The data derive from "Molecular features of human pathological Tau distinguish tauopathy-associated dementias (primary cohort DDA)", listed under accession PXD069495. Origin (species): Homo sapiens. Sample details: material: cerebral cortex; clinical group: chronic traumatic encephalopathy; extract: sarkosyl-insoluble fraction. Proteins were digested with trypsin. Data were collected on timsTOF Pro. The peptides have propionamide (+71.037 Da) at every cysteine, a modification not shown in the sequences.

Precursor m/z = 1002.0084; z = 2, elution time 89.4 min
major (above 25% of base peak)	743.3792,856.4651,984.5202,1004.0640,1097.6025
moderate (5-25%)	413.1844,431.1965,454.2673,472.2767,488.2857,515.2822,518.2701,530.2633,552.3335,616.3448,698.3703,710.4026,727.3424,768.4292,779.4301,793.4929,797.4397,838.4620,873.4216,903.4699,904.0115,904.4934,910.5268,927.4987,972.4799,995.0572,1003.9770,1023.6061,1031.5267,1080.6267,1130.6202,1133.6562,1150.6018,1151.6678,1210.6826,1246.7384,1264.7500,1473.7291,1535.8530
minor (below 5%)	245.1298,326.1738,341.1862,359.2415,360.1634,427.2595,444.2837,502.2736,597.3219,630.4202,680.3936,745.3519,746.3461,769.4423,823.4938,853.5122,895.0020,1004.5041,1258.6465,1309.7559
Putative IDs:
  [+27.9949]-MLSAVSQQVQCIQEALR (0.75)
  MLS[+27.9949]AVSQQVQCIQEALR (0.10)
The fragments leave the site open.
Taxon: Homo sapiens
Ion assignments under the best match: y3 at 359.2415; y4 at 488.2857; y5 at 616.3448; y7 at 903.4699; y8 at 1031.5267; y9 at 1130.6202; y10 at 1258.6465; y12 at 1473.7291; b3 at 360.1634; b4 at 431.1965; b5 at 530.2633; b7 at 745.3519; b8 at 873.4216; b9 at 972.4799; b4-H2O at 413.1844; b7-H2O at 727.3424; a2 at 245.1298